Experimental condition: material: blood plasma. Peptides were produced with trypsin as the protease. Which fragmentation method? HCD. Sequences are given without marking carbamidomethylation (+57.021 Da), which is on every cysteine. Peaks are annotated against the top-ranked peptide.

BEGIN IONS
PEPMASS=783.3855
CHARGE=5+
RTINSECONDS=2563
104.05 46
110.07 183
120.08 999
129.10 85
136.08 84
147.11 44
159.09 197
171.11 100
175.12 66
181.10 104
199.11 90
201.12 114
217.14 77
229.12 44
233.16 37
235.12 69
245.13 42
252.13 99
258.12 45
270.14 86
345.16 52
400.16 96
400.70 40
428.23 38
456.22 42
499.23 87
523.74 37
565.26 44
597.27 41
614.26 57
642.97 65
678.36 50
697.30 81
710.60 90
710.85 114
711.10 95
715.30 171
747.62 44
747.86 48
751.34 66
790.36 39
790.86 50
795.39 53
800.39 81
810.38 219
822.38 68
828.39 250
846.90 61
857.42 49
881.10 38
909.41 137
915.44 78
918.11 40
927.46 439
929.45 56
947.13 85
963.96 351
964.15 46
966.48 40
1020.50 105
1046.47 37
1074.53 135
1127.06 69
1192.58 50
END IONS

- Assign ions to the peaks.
  y1 +R at 175.12; y5 at 565.26; y6 +W at 751.34; y7 +A at 822.38; y8 +S at 909.41; y9 +H at 1046.47; y9 2+ at 523.74; y10 2+ +F at 597.27; y14 2+ at 790.36; y15 2+ +L at 846.90; y16 2+ +H at 915.44; y17 2+ +P at 963.96; y17 3+ at 642.97; y18 2+ +L at 1020.50; y20 2+ +NV at 1127.06; y21 2+ +M at 1192.58; y21 3+ at 795.39; y22 3+ +W at 857.42; y23 3+ +A at 881.10; y25 3+ +PT at 947.13; b3 +DFH at 400.16; b4 +V at 499.23; b5 +D at 614.26; b6 +T at 715.30; b7 +I at 828.39; b8 +V at 927.46; b9 +F at 1074.53; b6-H2O at 697.30; b7-H2O at 810.38; int(AV) at 171.11; int(PT-H2O) at 181.10; int(PT) at 199.11; int(LS) at 201.12; int(VE) at 229.12; int(PH) at 235.12; int(FP) at 245.13; int(PTA-H2O) at 252.13; int(AW) at 258.12; int(PTA) at 270.14; int(MNV) at 345.16; int(PTAW) at 456.22; Imm-M at 104.05; Imm-H at 110.07; Imm-F at 120.08; Imm-W at 159.09; y14 2+ isotope at 790.86

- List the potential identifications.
  DFHVDTIVFPTAWMNVLPHLSAVEFHSAWAMGMR
Estimated probability: 99%
Alternatives: none close

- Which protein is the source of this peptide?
  Pantetheinase (VNN1, O95497), residues 226 to 259.